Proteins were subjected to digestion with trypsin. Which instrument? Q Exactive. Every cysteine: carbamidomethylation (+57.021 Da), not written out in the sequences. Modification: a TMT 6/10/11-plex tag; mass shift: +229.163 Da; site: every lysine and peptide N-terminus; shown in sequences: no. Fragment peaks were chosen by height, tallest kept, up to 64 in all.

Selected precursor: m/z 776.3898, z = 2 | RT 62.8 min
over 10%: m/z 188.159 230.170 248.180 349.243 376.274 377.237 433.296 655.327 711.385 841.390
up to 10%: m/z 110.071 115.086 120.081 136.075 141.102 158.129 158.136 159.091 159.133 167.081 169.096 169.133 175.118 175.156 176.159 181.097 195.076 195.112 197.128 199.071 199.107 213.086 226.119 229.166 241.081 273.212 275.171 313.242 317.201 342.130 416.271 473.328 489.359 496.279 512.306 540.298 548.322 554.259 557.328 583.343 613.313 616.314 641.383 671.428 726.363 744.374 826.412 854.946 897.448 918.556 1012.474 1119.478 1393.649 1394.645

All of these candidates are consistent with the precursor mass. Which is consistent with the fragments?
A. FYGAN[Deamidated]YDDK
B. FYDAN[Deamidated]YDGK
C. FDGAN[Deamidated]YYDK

B, that is, FYDAN[Deamidated]YDGK.

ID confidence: very strong
Assignments: y1 at 376.274; y2 at 433.296; y3 at 548.322; y4 at 711.385; y5 at 826.412; y6 at 897.448; y7 at 1012.474; b1 at 377.237; b2 at 540.298; b3 at 655.327; b4 at 726.363; b5 at 841.390; b7 at 1119.478; y2-NH3 at 416.271; a1 at 349.243; a2 at 512.306; imm(F) at 120.081; imm(Y) at 136.075; intact tag at 230.170